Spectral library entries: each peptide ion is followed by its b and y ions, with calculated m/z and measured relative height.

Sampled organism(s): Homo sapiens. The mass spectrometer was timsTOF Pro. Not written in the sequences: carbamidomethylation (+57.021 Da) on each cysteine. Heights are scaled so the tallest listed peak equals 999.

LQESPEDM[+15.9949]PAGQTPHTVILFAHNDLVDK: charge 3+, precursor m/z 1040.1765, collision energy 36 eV
242.150	999 (b2)
262.140	538 (y2)
458.225	351 (b4)
555.277	358 (b5)
799.347	496 (b7)
911.458	413 (y8)
946.382	62 (b8)
974.459	696 (b18 2+)
1043.435	393 (b9)
1265.605	847 (b23 2+)

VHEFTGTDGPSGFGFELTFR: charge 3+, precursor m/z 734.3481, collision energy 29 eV
366.177	693 (b3)
406.719	889 (y6 2+)
508.764	999 (y8 2+)
513.246	454 (b4)
521.235	190 (b10 2+)
536.319	723 (y4)
593.262	699 (b12 2+)
614.293	184 (b5)
629.317	552 (y11 2+)
657.828	613 (y12 2+)
665.362	484 (y5)
671.315	257 (b6)
715.341	693 (y13 2+)
772.362	552 (b7)
794.376	595 (y15 2+)
812.430	607 (y6)
833.363	55 (b16 2+)
844.899	558 (y16 2+)
869.452	582 (y7)
887.389	306 (b8)
944.411	650 (b9)
1016.520	509 (y8)
1073.542	159 (y9)
1128.496	331 (b11)
1160.573	582 (y10)
1185.517	368 (b12)

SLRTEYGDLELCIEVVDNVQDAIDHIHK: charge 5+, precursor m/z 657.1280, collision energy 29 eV
284.172	655 (y2)
357.224	999 (b3)
375.693	623 (b6 2+)
458.272	719 (b4)
534.315	895 (y4)
582.780	823 (b10 2+)
588.312	168 (y10 2+)
645.333	759 (y11 2+)
702.847	440 (y12 2+)
719.338	975 (b12 2+)
750.378	448 (b6)
752.381	727 (y13 2+)
762.426	168 (y6)
801.915	775 (y14 2+)
807.400	312 (b7)
833.463	536 (y7)
922.427	607 (b8)
922.979	616 (y16 2+)
948.490	280 (y8)
1035.510	679 (b9)
1277.637	951 (b11)

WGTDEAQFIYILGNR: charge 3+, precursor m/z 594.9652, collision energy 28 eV
345.156	38 (b3)
346.183	742 (y3)
459.267	999 (y4)
460.183	270 (b4)
572.352	299 (y5)
589.225	295 (b5)
660.262	312 (b6)
735.415	616 (y6)
788.321	131 (b7)
848.499	160 (y7)
935.389	616 (b8)
995.567	101 (y8)
1048.473	148 (b9)
1211.537	215 (b10)
1323.706	42 (y11)
1324.621	156 (b11)

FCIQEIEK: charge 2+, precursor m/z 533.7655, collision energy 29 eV
276.155	318 (y2)
308.106	314 (b2)
389.239	460 (y3)
421.190	252 (b3)
518.282	324 (y4)
646.341	401 (y5)
678.292	209 (b5)
759.425	999 (y6)
791.376	78 (b6)
919.455	177 (y7)

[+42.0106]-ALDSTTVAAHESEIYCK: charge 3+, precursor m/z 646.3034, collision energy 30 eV
429.198	376 (b4)
604.274	999 (y10 2+)
613.288	556 (b12 2+)
631.293	603 (b6)
653.808	521 (y11 2+)
704.332	396 (y12 2+)
754.856	337 (y13 2+)
798.372	815 (y14 2+)
799.365	372 (y6)
855.886	976 (y15 2+)
912.428	408 (y16 2+)
1136.504	172 (y9)
1207.541	298 (y10)
1306.610	35 (y11)

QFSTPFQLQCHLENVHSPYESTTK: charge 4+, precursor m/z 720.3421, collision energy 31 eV
276.134	553 (b2)
363.166	245 (b3)
413.203	336 (y7 2+)
436.240	173 (y4)
456.719	339 (y8 2+)
464.214	374 (b4)
525.249	434 (y9 2+)
565.283	286 (y5)
574.783	443 (y10 2+)
687.817	698 (b11 2+)
708.335	254 (b6)
744.359	207 (b12 2+)
752.868	198 (y13 2+)
808.880	66 (b13 2+)
821.397	195 (y14 2+)
825.399	999 (y7)
901.412	299 (y15 2+)
912.431	101 (y8)
983.965	239 (b16 2+)
1021.984	176 (y17 2+)
1049.490	220 (y9)
1077.536	141 (b9)
1086.013	352 (y18 2+)

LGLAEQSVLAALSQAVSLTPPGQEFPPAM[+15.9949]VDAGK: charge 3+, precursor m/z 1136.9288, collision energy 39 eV
390.198	891 (y4)
699.367	873 (b7)
778.874	711 (y15 2+)
804.392	999 (y8)
901.445	630 (y9)
929.456	234 (y18 2+)

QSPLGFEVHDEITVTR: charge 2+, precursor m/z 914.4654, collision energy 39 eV
718.409	527 (y6)
833.436	567 (y7)
858.436	999 (b8)
970.495	503 (y8)
1069.564	727 (y9)

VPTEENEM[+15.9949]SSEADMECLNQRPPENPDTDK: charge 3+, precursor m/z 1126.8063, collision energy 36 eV
363.187	794 (y3)
556.261	999 (b5)
575.267	766 (y5)
705.834	602 (y12 2+)
799.347	835 (b7)